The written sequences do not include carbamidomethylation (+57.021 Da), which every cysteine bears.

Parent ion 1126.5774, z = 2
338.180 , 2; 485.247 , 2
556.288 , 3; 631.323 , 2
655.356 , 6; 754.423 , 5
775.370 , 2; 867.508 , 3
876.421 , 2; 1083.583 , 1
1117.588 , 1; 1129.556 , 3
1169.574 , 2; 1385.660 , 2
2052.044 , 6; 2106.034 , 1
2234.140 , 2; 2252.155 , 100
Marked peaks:
ion	m/z
b3	338.180
b4	485.247
b5	556.288
y6	631.323
b6	655.356
b7	754.423
y8	775.370
b8	867.508
y9	876.421
b10	1083.583
parent-H2O 2+	1117.588
y12	1169.574
y14	1385.660
y20	2052.044
b21	2106.034
parent	2252.155
First choice: TVHFAVVITDGHVTGSPCGGIK [99%]
Chemical formula: C99H158N28O30S | Monoisotopic mass: 2251.1419 Da | Error: -0.8 ppm | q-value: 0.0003 | Organism: Homo sapiens | Specificity: one end was not made by the enzyme | Order not shown by the fragments: T1-V2, T9-D10, G11-V13, G15-S16, P17-I21

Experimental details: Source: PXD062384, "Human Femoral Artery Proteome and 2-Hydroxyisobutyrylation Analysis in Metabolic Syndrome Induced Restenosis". Species sampled: Homo sapiens. Proteolysis was carried out with trypsin. MS instrument: timsTOF Pro. Fragment peaks have been charge-reduced to 1+ wherever their charge could be determined.